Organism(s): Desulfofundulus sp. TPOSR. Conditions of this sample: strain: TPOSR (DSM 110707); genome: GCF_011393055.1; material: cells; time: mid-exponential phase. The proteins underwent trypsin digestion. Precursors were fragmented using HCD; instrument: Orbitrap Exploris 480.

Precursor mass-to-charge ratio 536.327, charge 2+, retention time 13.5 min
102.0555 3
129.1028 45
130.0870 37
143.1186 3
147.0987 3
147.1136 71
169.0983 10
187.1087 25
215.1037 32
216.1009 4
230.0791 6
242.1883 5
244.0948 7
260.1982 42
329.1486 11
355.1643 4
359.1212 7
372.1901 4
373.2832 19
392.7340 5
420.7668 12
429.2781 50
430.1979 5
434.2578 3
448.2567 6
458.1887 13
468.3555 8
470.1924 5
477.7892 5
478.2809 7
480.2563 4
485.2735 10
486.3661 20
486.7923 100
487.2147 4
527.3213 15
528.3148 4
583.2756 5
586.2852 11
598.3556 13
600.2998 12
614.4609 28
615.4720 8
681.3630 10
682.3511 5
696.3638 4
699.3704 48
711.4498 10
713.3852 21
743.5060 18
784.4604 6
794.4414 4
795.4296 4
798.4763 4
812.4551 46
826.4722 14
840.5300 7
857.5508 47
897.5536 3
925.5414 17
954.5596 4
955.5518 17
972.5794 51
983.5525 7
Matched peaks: 486.7923 = y8++, 147.1136 = y1, 972.5794 = y8, 429.2781 = y7++, 699.3704 = b6, 857.5508 = y7, 812.4551 = b7, 129.1028 = y1-H2O, 260.1982 = y2, 130.0870 = y1-NH3, 215.1037 = b2, 614.4609 = y5, 187.1087 = a2, 486.3661 = y4, 373.2832 = y3, 743.5060 = y6, 955.5518 = y8-NH3, 925.5414 = b8, 527.3213 = p-H2O++, 458.1887 = b4, 420.7668 = y7-NH3++, 586.2852 = b5, 329.1486 = b3, 485.2735 = int(NEKI), 681.3630 = b6-H2O, 468.3555 = y4-H2O, 840.5300 = y7-NH3, 478.2809 = y8-NH3++, 244.0948 = int(NE), 359.1212 = int(DNE), 230.0791 = int(DN), 784.4604 = a7, 477.7892 = y8-H2O++, 430.1979 = a4, 242.1883 = y2-H2O, 795.4296 = b7-NH3, 487.2147 = int(DNEK), 954.5596 = y8-H2O, 372.1901 = int(NEK), 794.4414 = b7-H2O, 216.1009 = int(NE-CO), 102.0555 = immonium E
Proposed peptide: VDNEKIILK
Estimated probability: 99%
Calculated mass: 1070.6336 Da
Intensity explained: 85%
Cleavages seen: 8 of 8
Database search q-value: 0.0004
Measured neutral mass: 1070.639 Da
Termini: one end was not made by the enzyme